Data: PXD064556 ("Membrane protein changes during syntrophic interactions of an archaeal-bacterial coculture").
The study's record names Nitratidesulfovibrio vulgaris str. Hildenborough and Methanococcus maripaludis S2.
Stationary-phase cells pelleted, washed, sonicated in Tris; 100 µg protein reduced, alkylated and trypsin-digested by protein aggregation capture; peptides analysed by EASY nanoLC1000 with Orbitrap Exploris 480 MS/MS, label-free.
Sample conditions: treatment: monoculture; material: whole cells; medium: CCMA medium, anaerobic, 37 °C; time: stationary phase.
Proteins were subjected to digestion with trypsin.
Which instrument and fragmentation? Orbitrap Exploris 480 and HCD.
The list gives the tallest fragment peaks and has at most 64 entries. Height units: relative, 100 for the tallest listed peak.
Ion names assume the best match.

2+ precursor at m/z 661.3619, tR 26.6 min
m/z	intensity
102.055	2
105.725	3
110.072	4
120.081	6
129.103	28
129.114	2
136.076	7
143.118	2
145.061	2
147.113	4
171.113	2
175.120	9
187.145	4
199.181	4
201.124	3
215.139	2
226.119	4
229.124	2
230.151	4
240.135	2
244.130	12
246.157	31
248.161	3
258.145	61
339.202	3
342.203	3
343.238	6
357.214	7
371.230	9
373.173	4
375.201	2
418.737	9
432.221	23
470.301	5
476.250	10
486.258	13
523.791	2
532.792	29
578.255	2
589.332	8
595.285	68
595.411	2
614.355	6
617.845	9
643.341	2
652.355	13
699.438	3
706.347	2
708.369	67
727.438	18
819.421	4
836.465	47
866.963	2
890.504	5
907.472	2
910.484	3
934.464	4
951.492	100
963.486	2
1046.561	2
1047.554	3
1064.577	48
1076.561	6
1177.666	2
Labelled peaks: imm E at 102.055 | imm R at 129.114 | imm Y at 136.076 | GI-CO internal at 143.118 | b2 at 145.061 | GI internal at 171.113 | y1 at 175.120 | a3 at 230.151 | b3-H2O at 240.135 | DK internal at 244.130 | y2 at 246.157 | b3 at 258.145 | IID internal at 342.203 | IDK internal at 357.214 | b4 at 371.230 | y3 at 375.201 | y7^2+ at 418.737 | y4 at 432.221 | IIDK internal at 470.301 | y8^2+ at 476.250 | b5 at 486.258 | y9-H2O^2+ at 523.791 | y9^2+ at 532.792 | y5-NH3 at 578.255 | y10^2+ at 589.332 | y5 at 595.285 | b6 at 614.355 | y11^2+ at 617.845 | precursor-H2O^2+ at 652.355 | a7 at 699.438 | y6 at 708.369 | b7 at 727.438 | y7 at 836.465 | b8 at 890.504 | y8-NH3 at 934.464 | y8 at 951.492 | y9-H2O at 1046.561 | y9-NH3 at 1047.554 | y9 at 1064.577 | b10 at 1076.561 | y10 at 1177.666
Best match: SGIIDKIYGEAR (confident)
Modified residues: none; Formula: C58H96N16O19; Calculated mass: 1320.7038 Da; Error: +4.1 ppm; Residues the ladder does not order: none